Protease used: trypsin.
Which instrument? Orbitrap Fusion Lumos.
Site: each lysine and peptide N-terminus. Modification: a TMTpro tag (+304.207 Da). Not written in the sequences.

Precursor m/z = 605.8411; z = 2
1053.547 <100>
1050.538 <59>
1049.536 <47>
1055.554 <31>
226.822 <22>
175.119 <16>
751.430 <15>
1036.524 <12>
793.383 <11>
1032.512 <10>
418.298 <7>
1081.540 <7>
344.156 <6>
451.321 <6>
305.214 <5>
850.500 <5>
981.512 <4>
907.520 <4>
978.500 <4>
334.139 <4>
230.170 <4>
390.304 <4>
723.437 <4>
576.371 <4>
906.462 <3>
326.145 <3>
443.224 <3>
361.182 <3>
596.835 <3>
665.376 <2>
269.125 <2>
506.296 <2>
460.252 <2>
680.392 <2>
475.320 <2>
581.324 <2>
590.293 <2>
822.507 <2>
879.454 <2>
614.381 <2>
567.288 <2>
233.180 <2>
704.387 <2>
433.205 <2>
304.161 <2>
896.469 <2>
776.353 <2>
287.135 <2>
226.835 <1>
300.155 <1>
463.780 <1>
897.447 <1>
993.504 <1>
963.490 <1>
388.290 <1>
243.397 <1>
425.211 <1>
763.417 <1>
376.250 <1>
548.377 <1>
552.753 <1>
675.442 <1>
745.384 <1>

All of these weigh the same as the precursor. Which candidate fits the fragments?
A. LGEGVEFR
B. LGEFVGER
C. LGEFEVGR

Final answer: B, LGEFVGER. In terms of matched b and y ions, the counts are 5 for A, 10 for B and 7 for C.

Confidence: 99%
Peak labels:
175.119,y1
287.135,y2-NH3
304.161,y2
305.214,intact tag
344.156,y3-NH3
361.182,y3
390.304,a1
418.298,b1
443.224,y4-NH3
460.252,y4
475.320,b2
576.371,a3
590.293,y5-NH3
596.835,parent-H2O 2+
723.437,a4
751.430,b4
776.353,y7-NH3
793.383,y7
822.507,a5
850.500,b5
907.520,b6